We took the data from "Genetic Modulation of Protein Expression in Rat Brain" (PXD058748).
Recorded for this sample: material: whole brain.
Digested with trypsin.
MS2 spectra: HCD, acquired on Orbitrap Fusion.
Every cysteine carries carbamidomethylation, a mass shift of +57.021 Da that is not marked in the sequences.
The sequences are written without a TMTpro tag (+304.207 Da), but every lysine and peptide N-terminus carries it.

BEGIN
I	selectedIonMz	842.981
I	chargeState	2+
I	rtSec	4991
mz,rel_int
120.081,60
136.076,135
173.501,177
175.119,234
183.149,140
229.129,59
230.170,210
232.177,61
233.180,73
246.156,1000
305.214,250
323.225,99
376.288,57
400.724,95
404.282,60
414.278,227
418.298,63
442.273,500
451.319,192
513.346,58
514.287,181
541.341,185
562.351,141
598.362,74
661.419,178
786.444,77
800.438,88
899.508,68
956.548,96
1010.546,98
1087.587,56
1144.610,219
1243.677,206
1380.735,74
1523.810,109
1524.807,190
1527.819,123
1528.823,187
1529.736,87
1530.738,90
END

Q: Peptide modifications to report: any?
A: None.

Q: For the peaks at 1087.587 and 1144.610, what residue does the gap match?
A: Taking the difference yields 57.023, in agreement with glycine (G), residue mass 57.021.

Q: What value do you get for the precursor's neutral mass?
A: 1683.947 Da; that is (m/z − 1.00728) times 2.

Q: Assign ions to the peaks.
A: y1 (175.119); y2-17 (229.129); y2 (246.156); tag ion (305.214); a1 (414.278); b1 (442.273); a2 (513.346); b8^2 (514.287); b2 (541.341); b3 (598.362); y8 (786.444); b5 (800.438); b6 (899.508); y10 (956.548); y11 (1087.587); y12 (1144.610); y13 (1243.677)

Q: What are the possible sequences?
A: HVGMAVAGLLADAR
Match confidence: 99%

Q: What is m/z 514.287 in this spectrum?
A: At m/z 514.287 the ion is b8^2, which denotes the first 8 residues (HVGMAVAG), charge 2+.

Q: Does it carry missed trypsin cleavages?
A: Zero missed sites.

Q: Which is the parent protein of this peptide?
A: Proteasome subunit alpha type-3 (Psma3, P18422), residues 73 to 86; it is shared, with other genes numbering 1.